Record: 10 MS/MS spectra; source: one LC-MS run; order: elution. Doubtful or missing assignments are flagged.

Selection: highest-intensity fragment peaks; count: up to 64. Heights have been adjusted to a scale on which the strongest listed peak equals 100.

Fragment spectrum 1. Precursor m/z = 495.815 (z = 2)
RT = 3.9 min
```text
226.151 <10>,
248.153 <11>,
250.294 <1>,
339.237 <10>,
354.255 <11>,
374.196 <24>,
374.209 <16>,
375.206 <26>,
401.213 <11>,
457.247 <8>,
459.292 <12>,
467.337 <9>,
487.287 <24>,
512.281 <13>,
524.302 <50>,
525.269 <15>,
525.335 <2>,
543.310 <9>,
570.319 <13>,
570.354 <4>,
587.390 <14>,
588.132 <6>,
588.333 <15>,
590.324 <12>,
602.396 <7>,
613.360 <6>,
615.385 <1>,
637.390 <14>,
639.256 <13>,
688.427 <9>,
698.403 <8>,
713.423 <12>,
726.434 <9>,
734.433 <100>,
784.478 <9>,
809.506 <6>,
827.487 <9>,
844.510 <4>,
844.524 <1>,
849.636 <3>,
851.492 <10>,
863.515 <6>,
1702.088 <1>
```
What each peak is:
734.43,y6
524.30,y4
487.29,int PIYI
374.21,int PIY
588.33,int PIYIT
637.39,y5
354.26,b3
339.24,int KPI
467.34,b4
827.49,b7-17
613.36,b5-17
844.52,b7
Peptide call: KKPIYITK
How sure: 0.45
Close rivals: another sequence or form (0.55)

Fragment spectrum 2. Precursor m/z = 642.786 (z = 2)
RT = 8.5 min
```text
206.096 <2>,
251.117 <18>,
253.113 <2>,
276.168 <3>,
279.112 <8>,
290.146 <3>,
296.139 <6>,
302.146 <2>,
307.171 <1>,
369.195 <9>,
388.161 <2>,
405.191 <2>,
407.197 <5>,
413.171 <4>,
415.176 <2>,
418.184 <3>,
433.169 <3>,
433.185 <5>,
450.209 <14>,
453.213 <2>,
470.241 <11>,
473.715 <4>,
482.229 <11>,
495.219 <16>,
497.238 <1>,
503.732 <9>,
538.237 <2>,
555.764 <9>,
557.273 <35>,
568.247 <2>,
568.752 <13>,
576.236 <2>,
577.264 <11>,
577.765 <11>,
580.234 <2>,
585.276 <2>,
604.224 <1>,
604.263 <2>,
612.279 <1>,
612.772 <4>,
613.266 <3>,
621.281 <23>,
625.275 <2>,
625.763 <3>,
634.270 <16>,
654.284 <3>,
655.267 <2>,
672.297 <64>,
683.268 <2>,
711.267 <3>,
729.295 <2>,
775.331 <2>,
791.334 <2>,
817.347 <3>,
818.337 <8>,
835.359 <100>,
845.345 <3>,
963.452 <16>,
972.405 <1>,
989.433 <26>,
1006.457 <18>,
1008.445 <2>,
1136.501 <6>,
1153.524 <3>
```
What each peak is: no assignments
Peptide call: unknown

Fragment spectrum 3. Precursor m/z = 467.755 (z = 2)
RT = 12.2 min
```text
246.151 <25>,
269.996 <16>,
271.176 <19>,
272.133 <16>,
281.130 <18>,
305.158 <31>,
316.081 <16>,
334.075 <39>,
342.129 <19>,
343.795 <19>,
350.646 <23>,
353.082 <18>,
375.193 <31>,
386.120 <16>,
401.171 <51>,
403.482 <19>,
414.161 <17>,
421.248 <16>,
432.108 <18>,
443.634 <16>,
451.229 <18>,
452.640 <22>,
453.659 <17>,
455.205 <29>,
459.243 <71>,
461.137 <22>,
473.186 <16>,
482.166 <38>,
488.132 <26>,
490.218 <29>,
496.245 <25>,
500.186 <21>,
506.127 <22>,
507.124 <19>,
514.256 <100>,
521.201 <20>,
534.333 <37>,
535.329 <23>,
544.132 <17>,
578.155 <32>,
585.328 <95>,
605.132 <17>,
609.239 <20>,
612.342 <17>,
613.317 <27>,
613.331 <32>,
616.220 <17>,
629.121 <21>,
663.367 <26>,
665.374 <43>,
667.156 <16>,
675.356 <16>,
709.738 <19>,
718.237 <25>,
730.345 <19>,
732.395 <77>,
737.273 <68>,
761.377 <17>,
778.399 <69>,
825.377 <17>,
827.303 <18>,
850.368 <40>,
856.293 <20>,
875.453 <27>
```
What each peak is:
514.26,b4
585.33,a5
459.24,precursor-17^2
778.40,y6
401.17,b3
534.33,y4
613.33,b5
305.16,y2-17
663.37,y5
496.25,b4-18
761.38,y6-17
421.25,y3
272.13,b2
Peptide call: RDELVFR
How sure: 0.60
Close rivals: another sequence or form (0.40)

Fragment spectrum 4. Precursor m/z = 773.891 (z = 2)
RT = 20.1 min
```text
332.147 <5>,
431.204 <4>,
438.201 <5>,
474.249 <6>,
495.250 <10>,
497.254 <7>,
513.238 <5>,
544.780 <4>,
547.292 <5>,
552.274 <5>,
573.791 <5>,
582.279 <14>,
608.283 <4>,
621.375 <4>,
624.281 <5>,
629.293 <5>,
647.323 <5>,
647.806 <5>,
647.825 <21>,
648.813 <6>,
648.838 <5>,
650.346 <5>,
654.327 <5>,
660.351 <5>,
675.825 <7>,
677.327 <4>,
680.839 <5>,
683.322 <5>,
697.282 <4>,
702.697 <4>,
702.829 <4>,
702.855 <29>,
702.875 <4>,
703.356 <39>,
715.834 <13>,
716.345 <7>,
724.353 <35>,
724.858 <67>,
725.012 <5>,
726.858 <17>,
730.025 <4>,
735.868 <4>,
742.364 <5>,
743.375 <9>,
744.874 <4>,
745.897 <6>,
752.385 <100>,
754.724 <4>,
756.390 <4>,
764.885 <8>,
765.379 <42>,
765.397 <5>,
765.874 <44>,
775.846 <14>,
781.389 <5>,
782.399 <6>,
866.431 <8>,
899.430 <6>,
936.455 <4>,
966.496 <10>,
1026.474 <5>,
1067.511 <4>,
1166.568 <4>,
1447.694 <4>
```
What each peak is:
582.28,b7
764.89,precursor-18^2
866.43,b10
474.25,y10-18^2
765.40,precursor-17^2
Peptide call: GEAGLPGARGPEGPPGK
How sure: 0.30
Close rivals: GIGRYSRLAM(+15.99)YSR at M+1 (0.20); another sequence or form (0.50)
The evidence is split between these peptides.

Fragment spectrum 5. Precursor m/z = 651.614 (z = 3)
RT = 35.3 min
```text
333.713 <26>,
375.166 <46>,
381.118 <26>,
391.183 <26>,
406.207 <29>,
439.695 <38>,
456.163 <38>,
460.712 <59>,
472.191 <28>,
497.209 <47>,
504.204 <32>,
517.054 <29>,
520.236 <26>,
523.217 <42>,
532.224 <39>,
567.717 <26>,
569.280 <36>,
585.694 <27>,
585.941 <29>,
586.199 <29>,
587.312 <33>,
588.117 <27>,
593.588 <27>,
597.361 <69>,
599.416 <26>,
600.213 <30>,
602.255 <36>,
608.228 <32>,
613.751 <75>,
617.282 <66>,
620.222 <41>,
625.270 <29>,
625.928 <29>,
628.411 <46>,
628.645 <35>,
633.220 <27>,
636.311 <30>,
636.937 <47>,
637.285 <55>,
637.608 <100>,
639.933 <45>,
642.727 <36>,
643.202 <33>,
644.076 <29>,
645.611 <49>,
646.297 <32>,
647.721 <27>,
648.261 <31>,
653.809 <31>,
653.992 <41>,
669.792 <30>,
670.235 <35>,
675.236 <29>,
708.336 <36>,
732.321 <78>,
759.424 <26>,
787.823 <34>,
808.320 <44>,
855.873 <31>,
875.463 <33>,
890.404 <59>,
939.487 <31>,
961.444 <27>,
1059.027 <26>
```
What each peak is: no assignments
Peptide call: not identified

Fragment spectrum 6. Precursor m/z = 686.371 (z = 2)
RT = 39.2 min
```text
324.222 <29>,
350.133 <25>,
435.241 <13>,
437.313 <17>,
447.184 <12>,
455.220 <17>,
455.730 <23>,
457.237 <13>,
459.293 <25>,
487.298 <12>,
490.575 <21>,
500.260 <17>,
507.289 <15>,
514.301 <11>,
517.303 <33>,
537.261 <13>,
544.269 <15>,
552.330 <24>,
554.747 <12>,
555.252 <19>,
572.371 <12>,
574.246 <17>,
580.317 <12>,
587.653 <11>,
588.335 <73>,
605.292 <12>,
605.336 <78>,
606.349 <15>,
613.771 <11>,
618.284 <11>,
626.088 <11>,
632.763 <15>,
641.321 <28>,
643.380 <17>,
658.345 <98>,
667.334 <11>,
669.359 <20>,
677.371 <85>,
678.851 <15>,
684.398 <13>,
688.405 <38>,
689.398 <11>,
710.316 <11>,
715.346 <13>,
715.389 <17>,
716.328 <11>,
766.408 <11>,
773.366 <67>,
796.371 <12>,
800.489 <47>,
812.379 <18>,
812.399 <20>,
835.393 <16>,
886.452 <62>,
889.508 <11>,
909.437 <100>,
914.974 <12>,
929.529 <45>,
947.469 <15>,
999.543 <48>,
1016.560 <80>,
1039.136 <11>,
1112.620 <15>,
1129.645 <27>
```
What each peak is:
677.37,precursor-18^2
1016.56,y9
588.34,y5
999.54,y9-17
800.49,y7
929.53,y8
517.30,y4
1129.65,y10
1112.62,y10-17
667.33,b6-18
Peptide call: QNLSEIVALQTR
How sure: 0.70
Close rivals: QNLSELVALQTR (0.15)
Leucine and isoleucine cannot be told apart here.
Probable co-eluting peptide: YPLLIDPQTQGK, charge 2, m/z 686.87; its peaks: y6 658.35, b6 715.39, y7 773.37, y8 886.45

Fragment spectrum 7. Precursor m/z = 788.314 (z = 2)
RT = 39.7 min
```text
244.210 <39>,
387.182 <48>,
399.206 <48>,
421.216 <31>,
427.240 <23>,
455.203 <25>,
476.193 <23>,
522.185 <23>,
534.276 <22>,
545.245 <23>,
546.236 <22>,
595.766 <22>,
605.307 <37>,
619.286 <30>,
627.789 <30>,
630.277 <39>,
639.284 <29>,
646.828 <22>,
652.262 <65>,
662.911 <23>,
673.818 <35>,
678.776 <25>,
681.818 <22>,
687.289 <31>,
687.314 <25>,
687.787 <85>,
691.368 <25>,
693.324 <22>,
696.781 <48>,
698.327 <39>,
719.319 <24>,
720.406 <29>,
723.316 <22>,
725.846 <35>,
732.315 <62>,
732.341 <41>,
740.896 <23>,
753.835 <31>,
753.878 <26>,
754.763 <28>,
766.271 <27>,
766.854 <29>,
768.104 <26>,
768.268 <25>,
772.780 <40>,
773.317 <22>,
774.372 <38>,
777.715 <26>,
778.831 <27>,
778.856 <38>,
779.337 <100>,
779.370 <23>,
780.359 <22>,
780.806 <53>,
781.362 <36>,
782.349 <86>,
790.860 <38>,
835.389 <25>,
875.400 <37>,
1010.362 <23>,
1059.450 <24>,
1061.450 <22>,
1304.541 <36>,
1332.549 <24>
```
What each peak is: no assignments
Peptide call: none found

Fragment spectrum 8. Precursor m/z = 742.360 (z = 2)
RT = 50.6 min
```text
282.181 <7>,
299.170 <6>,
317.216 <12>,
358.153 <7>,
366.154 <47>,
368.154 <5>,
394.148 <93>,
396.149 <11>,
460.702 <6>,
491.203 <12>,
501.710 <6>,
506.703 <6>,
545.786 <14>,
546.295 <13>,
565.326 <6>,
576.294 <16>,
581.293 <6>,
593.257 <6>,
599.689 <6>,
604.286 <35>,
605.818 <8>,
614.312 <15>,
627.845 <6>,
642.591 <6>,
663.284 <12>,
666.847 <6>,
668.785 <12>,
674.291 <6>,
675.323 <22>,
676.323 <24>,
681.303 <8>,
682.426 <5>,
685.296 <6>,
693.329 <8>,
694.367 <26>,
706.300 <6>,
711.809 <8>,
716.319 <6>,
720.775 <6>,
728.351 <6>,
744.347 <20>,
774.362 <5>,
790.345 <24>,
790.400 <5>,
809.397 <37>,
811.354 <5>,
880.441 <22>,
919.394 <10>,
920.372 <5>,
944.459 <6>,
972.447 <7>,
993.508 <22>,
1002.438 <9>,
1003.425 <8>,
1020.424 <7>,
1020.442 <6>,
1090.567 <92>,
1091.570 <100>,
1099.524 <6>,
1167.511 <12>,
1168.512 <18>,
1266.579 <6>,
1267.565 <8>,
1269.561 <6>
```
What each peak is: no assignments
Peptide call: unknown

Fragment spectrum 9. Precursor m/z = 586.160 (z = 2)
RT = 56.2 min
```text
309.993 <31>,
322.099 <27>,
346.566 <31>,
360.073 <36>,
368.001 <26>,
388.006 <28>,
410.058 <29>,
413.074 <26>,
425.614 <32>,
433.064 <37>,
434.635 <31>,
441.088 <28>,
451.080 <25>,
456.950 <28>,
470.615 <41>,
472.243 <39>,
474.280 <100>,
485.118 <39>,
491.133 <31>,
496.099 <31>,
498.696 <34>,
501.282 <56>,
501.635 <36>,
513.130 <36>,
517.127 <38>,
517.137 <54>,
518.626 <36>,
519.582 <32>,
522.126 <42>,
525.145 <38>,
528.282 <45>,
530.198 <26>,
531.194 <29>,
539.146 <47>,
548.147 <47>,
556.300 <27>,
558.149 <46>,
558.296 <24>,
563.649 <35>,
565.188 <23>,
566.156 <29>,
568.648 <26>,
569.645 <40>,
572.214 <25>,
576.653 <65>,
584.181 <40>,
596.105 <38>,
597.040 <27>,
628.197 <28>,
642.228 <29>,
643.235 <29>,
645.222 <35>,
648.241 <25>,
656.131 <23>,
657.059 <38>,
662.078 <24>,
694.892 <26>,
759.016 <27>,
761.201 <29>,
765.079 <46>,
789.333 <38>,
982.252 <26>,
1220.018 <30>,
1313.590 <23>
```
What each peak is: no assignments
Peptide call: no reliable match

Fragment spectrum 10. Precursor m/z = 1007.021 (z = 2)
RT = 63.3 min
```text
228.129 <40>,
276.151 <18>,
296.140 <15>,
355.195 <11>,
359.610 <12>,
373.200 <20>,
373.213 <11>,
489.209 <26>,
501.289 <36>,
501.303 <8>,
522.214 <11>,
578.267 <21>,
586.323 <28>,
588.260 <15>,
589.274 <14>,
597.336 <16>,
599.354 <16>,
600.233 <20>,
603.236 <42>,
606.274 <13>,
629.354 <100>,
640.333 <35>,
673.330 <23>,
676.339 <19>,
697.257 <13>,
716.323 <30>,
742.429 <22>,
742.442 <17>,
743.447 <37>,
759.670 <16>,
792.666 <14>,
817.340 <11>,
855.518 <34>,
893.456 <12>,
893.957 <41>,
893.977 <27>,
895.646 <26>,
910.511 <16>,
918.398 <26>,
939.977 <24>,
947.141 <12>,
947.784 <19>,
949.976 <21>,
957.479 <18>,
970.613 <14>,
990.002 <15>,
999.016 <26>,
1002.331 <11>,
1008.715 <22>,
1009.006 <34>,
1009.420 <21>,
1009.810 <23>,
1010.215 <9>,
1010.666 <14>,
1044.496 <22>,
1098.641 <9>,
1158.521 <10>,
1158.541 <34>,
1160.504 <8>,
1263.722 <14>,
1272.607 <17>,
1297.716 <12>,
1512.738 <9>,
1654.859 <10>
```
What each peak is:
629.35,y5
603.24,b5
228.13,b2
855.52,y7
1158.54,b10
716.32,b6
276.15,y2
957.48,y16^2
742.44,y6
893.46,y15^2
1297.72,y11
355.20,y3-18
373.21,y3
1654.86,y14
1512.74,b13
501.30,y4
Peptide call: VQMEDIAEELLLQKPEK
How sure: 0.99
Close rivals: none
Bond coverage: 11 of 16; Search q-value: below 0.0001; Order taken from the database: E4-D5, A7-L10, E16-K17

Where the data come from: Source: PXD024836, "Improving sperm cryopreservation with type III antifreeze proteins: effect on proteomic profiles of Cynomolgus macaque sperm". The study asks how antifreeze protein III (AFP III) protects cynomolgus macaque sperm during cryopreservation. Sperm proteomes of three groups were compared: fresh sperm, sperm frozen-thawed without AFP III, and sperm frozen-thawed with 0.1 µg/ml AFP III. Experimental condition: organism: Macaca fascicularis; material: sperm. The proteins underwent trypsin digestion. Instrument | timsTOF Pro.